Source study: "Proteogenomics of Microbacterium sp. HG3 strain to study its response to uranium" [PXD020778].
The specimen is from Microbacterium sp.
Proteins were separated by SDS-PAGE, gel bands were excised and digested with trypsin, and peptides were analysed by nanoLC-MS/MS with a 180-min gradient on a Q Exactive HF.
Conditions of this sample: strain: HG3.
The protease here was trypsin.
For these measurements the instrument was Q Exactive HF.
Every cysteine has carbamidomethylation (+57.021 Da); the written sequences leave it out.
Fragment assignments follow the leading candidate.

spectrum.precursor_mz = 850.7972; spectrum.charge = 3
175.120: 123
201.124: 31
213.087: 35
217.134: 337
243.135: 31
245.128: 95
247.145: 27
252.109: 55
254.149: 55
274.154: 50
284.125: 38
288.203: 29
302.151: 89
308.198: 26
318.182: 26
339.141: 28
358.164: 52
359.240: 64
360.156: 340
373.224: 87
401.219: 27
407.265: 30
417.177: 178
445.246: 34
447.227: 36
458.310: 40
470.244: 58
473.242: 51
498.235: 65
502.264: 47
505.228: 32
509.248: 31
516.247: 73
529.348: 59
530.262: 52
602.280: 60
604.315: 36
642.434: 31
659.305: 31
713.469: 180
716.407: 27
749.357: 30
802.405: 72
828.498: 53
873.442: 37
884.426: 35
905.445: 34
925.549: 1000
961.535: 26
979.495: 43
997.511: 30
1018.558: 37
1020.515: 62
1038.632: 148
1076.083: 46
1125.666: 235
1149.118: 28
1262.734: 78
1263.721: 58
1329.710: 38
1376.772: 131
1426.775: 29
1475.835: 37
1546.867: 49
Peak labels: 925.549 is y9, 360.156 is int PFD, 217.134 is int PF-CO, 1125.666 is y11, 713.469 is y7, 417.177 is int GPFD, 1038.632 is y10, 1376.772 is y13, 175.120 is y1, 245.128 is int PF, 302.151 is int GPF, 373.224 is a4, 1262.734 is y12, 516.247 is b5, 498.235 is b5-H2O, 359.240 is y3, 602.280 is int PFDLE, 529.348 is y5, 254.149 is b3, 252.109 is int NH, 828.498 is y8, 358.164 is int DLE, 473.242 is int PFDL, 1546.867 is y15, 458.310 is y4, 284.125 is int PDA, 1475.835 is y14, 447.227 is int EFVA, 213.087 is int PD, 905.445 is b8, 505.228 is int FDLE, 201.124 is int SI, 243.135 is int LE, 642.434 is y6, 749.357 is int PFDLEF, 288.203 is y2, 339.141 is int NHS, 1149.118 is y21^2, 247.145 is int FV, 401.219 is b4, 961.535 is y18^2, 318.182 is int FVA
Peptide candidates:
1) VGPFDLEFVAVNHSIPDALAVAIR - near certain, 99%
Molecular formula: C118H184N30O33; Intensity explained: 82%; Observed mass: 2549.370 Da; Stretches of unproven order: V1-P3, E7-F8